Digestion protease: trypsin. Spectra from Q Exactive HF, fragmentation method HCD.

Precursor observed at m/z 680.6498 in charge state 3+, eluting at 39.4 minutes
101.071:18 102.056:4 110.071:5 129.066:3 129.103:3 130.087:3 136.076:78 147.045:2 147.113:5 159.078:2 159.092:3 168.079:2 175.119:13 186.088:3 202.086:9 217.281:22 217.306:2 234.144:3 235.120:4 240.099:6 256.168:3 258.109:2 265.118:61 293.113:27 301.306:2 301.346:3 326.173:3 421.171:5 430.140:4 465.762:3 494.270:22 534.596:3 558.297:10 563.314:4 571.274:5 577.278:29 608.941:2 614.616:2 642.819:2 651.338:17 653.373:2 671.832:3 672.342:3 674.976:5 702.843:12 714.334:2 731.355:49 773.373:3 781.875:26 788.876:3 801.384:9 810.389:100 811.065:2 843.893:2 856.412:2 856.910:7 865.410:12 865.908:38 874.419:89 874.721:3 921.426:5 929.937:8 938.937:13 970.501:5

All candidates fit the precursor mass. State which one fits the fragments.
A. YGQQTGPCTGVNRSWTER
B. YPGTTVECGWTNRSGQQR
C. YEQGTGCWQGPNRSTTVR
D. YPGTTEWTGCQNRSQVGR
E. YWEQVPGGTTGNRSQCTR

Select C (YEQGTGCWQGPNRSTTVR). b and y ion matches: 2 for A, 2 for B, 14 for C, 2 for D and 3 for E.

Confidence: 0.99
Peak identities: 810.389 y15^2+; 874.419 y16^2+; 136.076 imm Y; 265.118 a2; 731.355 y13^2+; 865.908 y16-NH3^2+; 293.113 b2; 781.875 y14^2+; 494.270 y9^2+; 101.071 imm Q; 651.338 y11^2+; 938.937 y17^2+; 175.119 y1; 702.843 y12^2+; 865.410 y16-H2O^2+; 558.297 y10^2+; 801.384 y15-H2O^2+; 929.937 y17-H2O^2+; 240.099 int EQ-H2O; 970.501 y9-NH3; 421.171 b3; 674.976 precursor-NH3^3+; 102.056 imm E; 563.314 y5; 186.088 int QG; 159.092 imm W; 465.762 y8^2+; 642.819 y11-NH3^2+; 159.078 int GT; 258.109 int EQ